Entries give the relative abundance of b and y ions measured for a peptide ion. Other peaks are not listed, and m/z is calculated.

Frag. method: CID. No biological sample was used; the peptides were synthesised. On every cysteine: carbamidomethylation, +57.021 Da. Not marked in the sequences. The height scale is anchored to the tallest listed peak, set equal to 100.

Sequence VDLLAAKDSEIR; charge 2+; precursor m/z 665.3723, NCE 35
215.103 1 b2
288.203 12 y2
328.187 13 b3
356.224 2 b7++
374.203 2 y6++
409.722 3 y7++
417.246 2 y3
441.271 3 b4
445.241 13 y8++
457.253 1 b9++
501.783 16 y9++
504.278 26 y4
512.308 5 b5
558.325 100 y10++
578.316 4 b11++
583.345 8 b6
615.838 11 y11++
619.305 35 y5
711.440 2 b7
747.400 36 y6
818.437 49 y7
826.467 15 b8
889.474 59 y8
913.499 2 b9
1002.558 11 y9
1042.542 11 b10
1115.642 2 y10
1155.626 5 b11
1230.669 1 y11

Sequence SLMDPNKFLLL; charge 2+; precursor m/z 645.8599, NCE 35
201.123 1 b2
245.186 17 y2
317.220 1 y5++
332.164 1 b3
358.270 2 y3
374.242 3 y6++
447.191 8 b4
467.229 1 b8++
480.282 1 y8++
505.338 3 y4
523.771 29 b9++
544.244 2 b5
545.802 3 y9++
580.313 100 b10++
658.286 1 b6
747.476 1 y6
786.381 7 b7
844.529 5 y7
933.450 6 b8
959.556 5 y8
1046.534 54 b9
1090.597 1 y9
1159.618 6 b10

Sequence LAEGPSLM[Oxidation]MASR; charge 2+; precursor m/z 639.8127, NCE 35
185.128 6 b2
262.151 9 y2
314.171 9 b3
333.188 12 y3
371.193 13 b4
406.194 2 y7++
454.720 27 y8++
464.229 13 y4
468.245 3 b5
483.231 25 y9++
547.752 95 y10++
555.277 16 b6
583.271 35 y11++
611.264 100 y5
668.361 12 b7
724.348 19 y6
811.380 8 y7
815.397 9 b8
908.433 75 y8
946.437 4 b9
965.454 67 y9
1017.474 12 b10
1094.497 21 y10
1104.506 6 b11
1165.534 2 y11

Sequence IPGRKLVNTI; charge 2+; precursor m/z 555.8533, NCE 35
211.144 1 b2
233.150 3 y2
268.166 1 b3
276.684 1 b5++
333.227 1 b6++
344.224 1 y6++
347.193 2 y3
422.274 1 y7++
424.267 9 b4
439.782 7 b8++
446.261 1 y4
450.785 3 y8++
490.306 32 b9++
499.311 100 y9++
552.362 1 b5
559.345 1 y5
665.446 8 b6
687.440 1 y6
764.514 17 b7
843.541 1 y7
878.557 4 b8
900.562 5 y8
979.605 1 b9
997.615 4 y9

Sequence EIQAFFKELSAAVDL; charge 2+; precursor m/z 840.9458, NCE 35
243.134 1 b2
247.129 1 y2
346.197 2 y3
371.193 2 b3
417.234 3 y4
442.230 4 b4
473.266 1 y9++
488.271 6 y5
497.256 2 b8++
553.798 4 b9++
575.304 6 y6
589.298 6 b5
597.314 7 b10++
620.335 7 y11++
632.832 2 b11++
668.351 17 b12++
688.388 6 y7
717.885 25 b13++
719.882 33 y13++
736.366 8 b6
775.398 100 b14++
817.430 20 y8
864.461 13 b7
945.525 6 y9
993.504 6 b8
1092.594 8 y10
1106.588 7 b9
1193.620 11 b10
1239.662 5 y11
1264.657 10 b11
1310.699 2 y12
1335.694 6 b12
1434.763 3 b13
1438.758 2 y13
1549.790 1 b14

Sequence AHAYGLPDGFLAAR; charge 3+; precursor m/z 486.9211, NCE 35
159.100 1 y3++
175.119 2 y1
209.103 1 b2
215.642 4 y4++
246.156 7 y2
250.616 1 b5++
280.140 1 b3
289.176 3 y5++
307.158 4 b6++
317.193 39 y3
317.687 39 y6++
355.685 5 b7++
375.201 1 y7++
413.198 7 b8++
423.727 100 y8++
430.277 36 y4
441.709 12 b9++
443.204 2 b4
480.269 1 y9++
500.225 2 b5
515.243 22 b10++
571.785 41 b11++
577.346 7 y5
590.311 1 y11++
607.304 17 b12++
613.309 66 b6
625.830 1 y12++
634.367 10 y6
642.822 2 b13++
694.359 1 y13++
710.362 1 b7
749.394 4 y7
825.389 3 b8
846.447 2 y8
882.410 3 b9
959.531 1 y9
1029.479 3 b10
1142.563 1 b11

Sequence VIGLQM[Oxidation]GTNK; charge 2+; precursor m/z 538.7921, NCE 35
213.160 19 b2
261.156 3 y2
270.181 9 b3
347.663 3 y6++
362.203 1 y3
383.265 6 b4
404.205 1 y7++
419.225 6 y4
432.716 19 y8++
489.258 24 y9++
511.324 5 b5
566.260 10 y5
658.359 3 b6
694.319 23 y6
715.381 1 b7
807.403 5 y7
816.428 3 b8
864.424 100 y8
930.471 3 b9
977.508 1 y9

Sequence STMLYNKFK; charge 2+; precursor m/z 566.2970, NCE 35
189.087 5 b2
294.181 17 y2
320.127 20 b3
350.195 1 y5++
406.737 16 y6++
422.276 10 y3
433.212 11 b4
472.257 100 y7++
493.244 5 b8++
522.781 32 y8++
536.319 34 y4
596.275 4 b5
699.382 90 y5
710.318 4 b6
812.466 89 y6
838.413 5 b7
943.507 43 y7
985.481 48 b8
1044.555 1 y8

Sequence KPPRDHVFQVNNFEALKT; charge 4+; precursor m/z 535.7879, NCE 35
181.126 1 y3++
198.783 1 b5+++
216.644 3 y4++
226.155 1 b2
240.158 1 b4++
244.470 1 b6+++
248.160 17 y2
281.166 5 y5++
323.208 1 b3
354.700 12 y6++
361.245 10 y3
366.201 1 b6++
369.202 9 b9+++
402.224 10 b10+++
411.721 3 y7++
432.282 49 y4
440.239 55 b11+++
468.743 11 y8++
478.253 98 b12+++
489.269 4 b8++
516.272 18 y13+++
518.277 65 y9++
527.276 83 b13+++
553.299 19 b9++
554.614 3 y14+++
561.324 100 y5
582.306 3 y10++
594.336 51 b5
602.833 21 b10++
606.648 2 y15+++
631.664 69 b16+++
638.999 11 y16+++
659.854 15 b11++
671.350 4 y17+++
705.375 1 y12++
708.393 30 y6
716.876 88 b12++
731.395 1 b6
773.904 1 y13++
790.410 13 b13++
822.436 11 y7
830.463 1 b7
831.418 1 y14++
854.931 7 b14++
890.450 21 b15++
909.468 1 y15++
936.479 2 y8
946.992 47 b16++
957.995 1 y16++
977.532 1 b8
1006.521 1 y17++
1035.547 1 y9

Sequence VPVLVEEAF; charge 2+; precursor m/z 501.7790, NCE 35
166.086 46 y1
197.128 3 b2
237.123 13 y2
296.197 5 b3
366.166 13 y3
409.281 15 b4
495.209 22 y4
508.349 11 b5
594.277 4 y5
637.392 9 b6
707.361 8 y6
766.435 11 b7
806.429 1 y7
837.472 100 b8

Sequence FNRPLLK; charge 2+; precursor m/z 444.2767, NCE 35
147.113 16 y1
260.197 11 y2
262.119 3 b2
313.721 1 y5++
371.224 9 b6++
373.281 1 y3
418.220 20 b3
470.334 14 y4
515.273 1 b4
626.435 8 y5
628.357 28 b5
740.478 5 y6
741.441 100 b6

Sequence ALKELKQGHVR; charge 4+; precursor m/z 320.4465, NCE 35
137.597 1 y2++
137.754 1 y3+++
156.761 12 y4+++
157.115 12 b3++
175.119 2 y1
185.128 3 b2
199.447 1 y5+++
206.127 2 y3++
228.487 1 b6+++
234.638 1 y4++
242.145 3 y6+++
271.173 1 b7+++
274.187 9 y2
278.179 1 b5++
279.840 100 y7+++
290.180 10 b8+++
298.667 3 y5++
313.223 4 b3
322.854 1 y8+++
335.866 4 b9+++
342.226 1 b6++
362.714 8 y6++
365.552 54 y9+++
368.889 1 b10+++
403.247 35 y10+++
406.255 1 b7++
411.246 1 y3
419.256 4 y7++
434.766 1 b8++
442.266 16 b4
468.268 2 y4
483.778 9 y8++
503.296 1 b9++
547.825 2 y9++
552.830 1 b10++
555.350 1 b5
596.326 1 y5
724.421 1 y6